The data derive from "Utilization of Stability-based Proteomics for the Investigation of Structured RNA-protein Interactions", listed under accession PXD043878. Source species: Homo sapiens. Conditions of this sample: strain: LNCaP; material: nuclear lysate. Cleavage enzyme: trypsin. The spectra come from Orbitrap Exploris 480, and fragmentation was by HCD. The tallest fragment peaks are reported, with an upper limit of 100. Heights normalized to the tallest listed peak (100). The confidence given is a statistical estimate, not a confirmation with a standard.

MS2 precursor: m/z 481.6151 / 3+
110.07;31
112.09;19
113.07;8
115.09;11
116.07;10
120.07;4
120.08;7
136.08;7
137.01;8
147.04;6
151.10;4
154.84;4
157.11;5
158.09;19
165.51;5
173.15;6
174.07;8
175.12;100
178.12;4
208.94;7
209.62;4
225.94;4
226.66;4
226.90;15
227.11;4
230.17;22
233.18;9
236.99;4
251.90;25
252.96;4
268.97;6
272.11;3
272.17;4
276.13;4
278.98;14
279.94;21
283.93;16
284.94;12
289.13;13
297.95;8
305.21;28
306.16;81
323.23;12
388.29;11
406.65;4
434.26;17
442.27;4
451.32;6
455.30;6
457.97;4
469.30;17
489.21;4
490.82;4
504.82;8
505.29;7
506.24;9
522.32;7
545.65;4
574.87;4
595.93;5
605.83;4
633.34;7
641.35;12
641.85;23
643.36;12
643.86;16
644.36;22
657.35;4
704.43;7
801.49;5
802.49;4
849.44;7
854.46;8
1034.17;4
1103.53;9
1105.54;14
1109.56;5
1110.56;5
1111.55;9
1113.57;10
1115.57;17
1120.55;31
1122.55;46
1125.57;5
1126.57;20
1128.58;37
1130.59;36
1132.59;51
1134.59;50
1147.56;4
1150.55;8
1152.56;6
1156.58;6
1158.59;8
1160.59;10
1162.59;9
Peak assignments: 112.09 is Imm-R-NH3; 157.11 is y1-H2O; 158.09 is y1-NH3; 175.12 is y1; 289.13 is y2-NH3; 305.21 is cleaved tag; 306.16 is y2; 434.26 is b1; 469.30 is b3²⁺; 489.21 is y4-NH3; 504.82 is b4²⁺; 505.29 is b2; 506.24 is y4; 704.43 is int(AK(tmtpro)AE)
Candidates:
#1 (tmtpro)-EAK(tmtpro)AEMR (99%)
Elemental formula: C49[13C]14H109N13[15N]4O18S; Backbone bonds with an ion: 6 of 6; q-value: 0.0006; Protein: Coatomer subunit delta (ARCN1, P48444); Location: 154-160; Organism: Homo sapiens; Measured neutral mass: 1441.823 Da; Residues whose order the peaks leave open: none